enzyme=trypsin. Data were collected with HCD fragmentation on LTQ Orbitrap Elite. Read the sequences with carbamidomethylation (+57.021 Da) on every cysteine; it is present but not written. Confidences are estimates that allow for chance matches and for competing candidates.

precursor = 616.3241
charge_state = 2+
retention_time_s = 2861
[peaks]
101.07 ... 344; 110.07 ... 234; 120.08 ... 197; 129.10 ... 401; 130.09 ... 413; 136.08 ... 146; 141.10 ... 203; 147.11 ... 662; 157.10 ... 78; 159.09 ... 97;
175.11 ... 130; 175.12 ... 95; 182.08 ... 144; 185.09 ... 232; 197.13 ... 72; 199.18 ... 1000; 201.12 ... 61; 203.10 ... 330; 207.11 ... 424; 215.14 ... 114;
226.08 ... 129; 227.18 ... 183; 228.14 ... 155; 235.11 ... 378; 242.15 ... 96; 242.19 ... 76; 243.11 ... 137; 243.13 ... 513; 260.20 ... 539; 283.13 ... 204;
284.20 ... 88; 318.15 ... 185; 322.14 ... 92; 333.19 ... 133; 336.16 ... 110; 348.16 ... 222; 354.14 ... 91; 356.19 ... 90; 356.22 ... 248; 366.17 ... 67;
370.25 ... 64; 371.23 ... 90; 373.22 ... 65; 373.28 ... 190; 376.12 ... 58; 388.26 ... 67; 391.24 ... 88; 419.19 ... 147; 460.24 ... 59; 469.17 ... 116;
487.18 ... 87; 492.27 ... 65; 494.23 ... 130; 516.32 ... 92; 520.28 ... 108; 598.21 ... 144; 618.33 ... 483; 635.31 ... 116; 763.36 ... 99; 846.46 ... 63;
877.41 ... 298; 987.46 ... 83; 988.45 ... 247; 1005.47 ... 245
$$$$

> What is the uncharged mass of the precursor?
A neutral mass of 1230.634 Da follows from (m/z − 1.00728) × 2.

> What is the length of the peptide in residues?
A total of 10 residues.

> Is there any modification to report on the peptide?
None to report.

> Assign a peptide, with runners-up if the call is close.
LIQNQDEMIK
Confidence in the match: 0.99
Other contenders: n/a

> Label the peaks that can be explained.
199.18: a2
147.11: y1
260.20: y2
130.09: y1-NH3
129.10: y1-H2O
101.07: imm. Q
877.41: y7
988.45: y8-NH3
1005.47: y8
227.18: b2
494.23: y8-H2O^2
635.31: y5
520.28: y4
763.36: y6
391.24: y3
487.18: int. NQDE
987.46: y8-H2O
242.19: y2-H2O
376.12: int. DEM